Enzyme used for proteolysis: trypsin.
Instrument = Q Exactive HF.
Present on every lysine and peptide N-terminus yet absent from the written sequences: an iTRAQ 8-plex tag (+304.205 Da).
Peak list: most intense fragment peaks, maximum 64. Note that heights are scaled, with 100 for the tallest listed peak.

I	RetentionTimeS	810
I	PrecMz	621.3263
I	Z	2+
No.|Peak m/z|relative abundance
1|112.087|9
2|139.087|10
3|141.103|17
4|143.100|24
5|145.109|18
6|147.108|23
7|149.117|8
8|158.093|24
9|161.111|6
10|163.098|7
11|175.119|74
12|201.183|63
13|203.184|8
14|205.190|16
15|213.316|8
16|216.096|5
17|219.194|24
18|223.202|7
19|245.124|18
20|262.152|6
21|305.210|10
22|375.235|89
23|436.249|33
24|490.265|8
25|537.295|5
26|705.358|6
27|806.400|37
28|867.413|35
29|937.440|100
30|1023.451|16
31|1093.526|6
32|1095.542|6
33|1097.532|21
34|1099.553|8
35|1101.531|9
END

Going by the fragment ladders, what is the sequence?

The 2+ precursor at m/z 621.3263 corresponds to a neutral mass of 1240.638 Da.

y ladder from the C-terminus, baseline water + proton = 19.018:
y1 175.119: +156.101 = R
y2 262.152: +87.033 = S
y3 375.235: +113.083 = L/I
y4 490.265: +115.030 = D
y6 705.358: +215.093 = a gap that could be N + T, or Q + S
y7 806.400: +101.042 = T
Gap from the last y ion to MH+: 435.25 = M with the terminal +304.21

b-ion ladder, read starting at the N-terminus, from a single proton (1.007):
b1 436.249: +435.242 = M with the terminal +304.21
b2 537.295: +101.046 = T
b? 867.413: +330.118 = a stretch of undetermined residues
MH+ minus water minus the last b ion: 356.22 = a stretch of undetermined residues

The steps fix MT<215.093>DLSR, where a mass stands for residues that they leave open. L = Leu or Ile.

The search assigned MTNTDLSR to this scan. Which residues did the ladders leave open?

215.093: NT, 215.091 by calculation
Its calculated mass is 1240.639 Da, and the precursor gives 1240.638.

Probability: 0.99
Peak identities: imm. R-NH3 at 112.087 | y1-NH3 at 158.093 | y1 at 175.119 | internal-TN at 216.096 | y2-NH3 at 245.124 | y2 at 262.152 | tag ion at 305.210 | y3 at 375.235 | b1 at 436.249 | y4 at 490.265 | b2 at 537.295 | y6 at 705.358 | y7 at 806.400 | b5 at 867.413